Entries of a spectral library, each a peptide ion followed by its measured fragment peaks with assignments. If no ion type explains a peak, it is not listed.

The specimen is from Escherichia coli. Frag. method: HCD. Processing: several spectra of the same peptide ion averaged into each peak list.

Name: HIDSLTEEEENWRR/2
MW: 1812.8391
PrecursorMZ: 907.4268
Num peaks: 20
175.119 46 y1
223.155 40 a2
251.150 31 b2
348.166 7 b3-H2O
366.177 14 b3
631.341 10 y4
724.841 100 y11^2+
760.382 8 y5
782.354 17 y12^2+
838.896 9 y13^2+
889.428 14 y6
898.423 34 precursor-H2O^2+
898.916 84 precursor-NH3^2+
1018.467 7 y7
1054.471 7 b9
1231.529 7 y9-NH3
1448.668 7 y11
1546.679 17 y12-NH3
1563.704 11 y12
1639.739 15 b13
Match probability: 99%

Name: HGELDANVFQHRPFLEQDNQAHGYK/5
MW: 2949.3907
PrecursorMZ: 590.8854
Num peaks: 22
229.118 8 int(LD)
276.134 10 int(FQ)
310.176 9 y2
324.130 19 b3
367.198 32 y3
409.201 8 y7^2+
437.214 22 b4
504.256 28 y4
552.241 77 b5
575.294 27 y5
595.282 7 a6
623.278 52 b6
703.349 11 y6
705.677 10 y17^3+
709.330 9 a7
737.320 100 b7
808.397 7 a8
817.390 11 y7
836.391 28 b8
920.446 13 y15^2+
932.421 13 y8
1060.483 10 y9
Match probability: 99%